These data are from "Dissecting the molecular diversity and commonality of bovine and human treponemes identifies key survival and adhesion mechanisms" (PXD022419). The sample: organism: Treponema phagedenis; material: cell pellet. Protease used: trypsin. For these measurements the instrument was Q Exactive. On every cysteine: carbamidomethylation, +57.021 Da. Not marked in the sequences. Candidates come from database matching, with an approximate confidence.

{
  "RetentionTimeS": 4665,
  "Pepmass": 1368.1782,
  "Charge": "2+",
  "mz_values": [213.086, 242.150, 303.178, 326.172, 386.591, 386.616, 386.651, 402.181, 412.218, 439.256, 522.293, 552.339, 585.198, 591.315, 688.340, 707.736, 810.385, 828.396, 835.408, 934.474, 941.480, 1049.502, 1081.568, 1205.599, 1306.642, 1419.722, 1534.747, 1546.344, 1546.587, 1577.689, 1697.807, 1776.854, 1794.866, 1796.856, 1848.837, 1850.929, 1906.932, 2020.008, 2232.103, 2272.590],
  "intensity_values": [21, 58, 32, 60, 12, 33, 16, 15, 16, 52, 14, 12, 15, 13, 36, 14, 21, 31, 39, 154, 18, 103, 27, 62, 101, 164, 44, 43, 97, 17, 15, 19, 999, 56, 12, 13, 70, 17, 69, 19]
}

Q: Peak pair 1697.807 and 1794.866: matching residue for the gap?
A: Subtraction gives 97.059, which matches the residue mass of proline (P) (97.053).

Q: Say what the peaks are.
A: 303.178 is y2, 688.340 is y6, 835.408 is y7, 934.474 is y8, 1049.502 is y9, 1205.599 is y11, 1306.642 is y12, 1419.722 is y13, 1534.747 is y14, 1697.807 is y15, 1794.866 is y16, 242.150 is b2, 402.181 is b3, 828.396 is b7, 941.480 is b8, 1776.854 is y16-H2O, 810.385 is b7-H2O, 213.086 is internal-PD, 326.172 is internal-PDL, 439.256 is internal-PDLL

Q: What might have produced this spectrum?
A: IQCTPDLLPYDITGVDVFNAAEQR
Certainty: secure

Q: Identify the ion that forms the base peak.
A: Peak at m/z 1794.866, assigned y16: the last 16 residues (PYDITGVDVFNAAEQR), charge 1+.

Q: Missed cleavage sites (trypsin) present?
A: Missed cleavages: none.

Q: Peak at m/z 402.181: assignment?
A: m/z 402.181 is b3: the first 3 residues (IQC), charge 1+.